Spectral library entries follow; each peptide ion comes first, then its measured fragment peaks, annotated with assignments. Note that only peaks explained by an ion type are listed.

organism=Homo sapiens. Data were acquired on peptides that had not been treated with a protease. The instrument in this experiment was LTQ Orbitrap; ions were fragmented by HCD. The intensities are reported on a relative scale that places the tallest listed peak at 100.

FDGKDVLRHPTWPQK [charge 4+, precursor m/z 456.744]
<pre>
(110.071 | 7.5) "immonium H"
(120.080 | 100.0) "immonium F"
(129.102 | 37.4) "y1-18"
(130.086 | 10.6) "y1-17"
(147.112 | 10.8) "y1"
(159.091 | 20.3) "immonium W"
(171.112 | 5.0) "int. PT-28"
(181.097 | 2.5) "int. PT-18"
(186.123 | 5.6) "int. GK"
(199.107 | 4.3) "int. PT"
(226.118 | 13.0) "int. PQ"
(235.107 | 10.2) "a2"
(244.128 | 3.5) "int. KD"
(257.160 | 2.7) "y2-18"
(258.144 | 5.5) "y2-17"
(263.101 | 7.0) "b2"
(275.170 | 3.2) "y2"
(301.149 | 3.2) "int. DGK"
(355.196 | 2.3) "y3-17"
(372.223 | 29.9) "y3"
(378.704 | 14.6) "y6^2+"
(452.237 | 2.3) "parent-18^4+"
(521.288 | 18.4) "y13^3+"
(525.776 | 2.6) "b9-18^2+"
(534.781 | 14.7) "b9^2+"
(558.302 | 12.8) "y4"
(559.631 | 16.2) "y14^3+"
(563.246 | 3.7) "b5"
(572.825 | 5.2) "y9-18^2+"
(581.825 | 5.2) "y9^2+"
(624.826 | 6.9) "b11-18^2+"
(631.366 | 3.3) "y10^2+"
(633.832 | 7.7) "b11^2+"
(659.351 | 4.8) "y5"
(679.863 | 3.3) "y11-18^2+"
(680.362 | 3.6) "y11-17^2+"
(688.873 | 12.3) "y11^2+"
(717.865 | 2.4) "b12-18^2+"
(718.368 | 2.6) "b12-18^2+ isotope"
(726.872 | 3.3) "b12^2+"
(756.399 | 4.3) "y6"
(766.395 | 2.8) "b13-18^2+"
</pre>
Reliability: confident